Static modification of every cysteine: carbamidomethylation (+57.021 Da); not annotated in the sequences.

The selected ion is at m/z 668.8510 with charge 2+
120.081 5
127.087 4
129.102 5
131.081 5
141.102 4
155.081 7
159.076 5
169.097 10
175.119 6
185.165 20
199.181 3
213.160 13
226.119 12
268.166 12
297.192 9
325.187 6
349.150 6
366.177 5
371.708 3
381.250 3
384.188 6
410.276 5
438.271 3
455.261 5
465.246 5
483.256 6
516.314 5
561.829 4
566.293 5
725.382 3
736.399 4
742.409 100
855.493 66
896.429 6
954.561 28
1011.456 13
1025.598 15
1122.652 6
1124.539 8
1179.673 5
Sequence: VLIDCGLFQGSK (0.90)
Modifications: only the fixed ones
Elemental formula: C59H97N15O18S
Monoisotopic mass: 1335.6857 Da
Mass error: +1.3 ppm
Share of listed intensity explained: 18%
Fragment assignments:
  566.293 y5
  736.399 y7
  896.429 y8
  1011.456 y9
  1124.539 y10
  213.160 b2
  129.102 y1-H2O
  185.165 a2
  120.081 imm. F

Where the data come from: The peptides result from digestion with trypsin. Fragmentation: HCD; instrument: Orbitrap Exploris 480.